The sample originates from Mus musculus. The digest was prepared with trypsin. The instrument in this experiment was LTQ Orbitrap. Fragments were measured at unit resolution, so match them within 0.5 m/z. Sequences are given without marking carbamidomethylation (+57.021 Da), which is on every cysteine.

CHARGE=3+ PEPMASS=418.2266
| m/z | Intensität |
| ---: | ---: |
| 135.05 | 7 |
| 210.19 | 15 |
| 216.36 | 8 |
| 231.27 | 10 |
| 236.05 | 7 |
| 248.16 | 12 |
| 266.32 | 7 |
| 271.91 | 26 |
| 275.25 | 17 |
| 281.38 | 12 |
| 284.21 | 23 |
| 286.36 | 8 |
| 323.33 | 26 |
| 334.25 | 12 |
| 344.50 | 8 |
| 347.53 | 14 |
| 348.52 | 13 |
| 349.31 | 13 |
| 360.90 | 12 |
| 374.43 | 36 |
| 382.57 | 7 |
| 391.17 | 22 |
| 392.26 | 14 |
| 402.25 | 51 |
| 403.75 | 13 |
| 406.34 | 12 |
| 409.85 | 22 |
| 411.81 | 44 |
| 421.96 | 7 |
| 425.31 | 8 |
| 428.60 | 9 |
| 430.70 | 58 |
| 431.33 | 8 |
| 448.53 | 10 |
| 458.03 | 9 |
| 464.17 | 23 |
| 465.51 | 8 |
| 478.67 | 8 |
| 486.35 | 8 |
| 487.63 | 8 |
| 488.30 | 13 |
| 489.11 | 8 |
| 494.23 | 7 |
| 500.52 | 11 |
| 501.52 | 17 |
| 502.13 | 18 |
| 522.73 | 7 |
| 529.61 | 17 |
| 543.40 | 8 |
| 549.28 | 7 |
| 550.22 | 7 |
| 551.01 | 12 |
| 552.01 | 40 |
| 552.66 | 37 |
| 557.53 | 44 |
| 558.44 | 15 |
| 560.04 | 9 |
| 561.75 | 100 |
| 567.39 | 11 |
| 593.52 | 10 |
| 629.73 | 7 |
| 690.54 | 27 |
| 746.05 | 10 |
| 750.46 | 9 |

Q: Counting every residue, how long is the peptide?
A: 11 amino acid residues.

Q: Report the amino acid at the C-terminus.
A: Lysine (K).

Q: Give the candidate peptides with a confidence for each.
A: MK[Label:13C(6)]ETAEAYLGK[Label:13C(6)]
Probability correct: 0.99
Runners-up: none

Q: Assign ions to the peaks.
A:
ion	m/z
y2	210.19
y3	323.33
y4	486.35
y5	557.53
y9++	494.23
y10++	561.75
b2	266.32
b5	567.39
b5++	284.21
b10++	551.01
b5-H2O	549.28
y5 isotope	558.44

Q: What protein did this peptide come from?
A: Endoplasmic reticulum chaperone BiP (Hspa5, P20029), residues 154 to 164.

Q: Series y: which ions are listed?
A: y2, y3, y4, y5, y9 and y10.

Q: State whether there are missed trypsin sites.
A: None present.

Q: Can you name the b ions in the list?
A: b2, b5 and b10.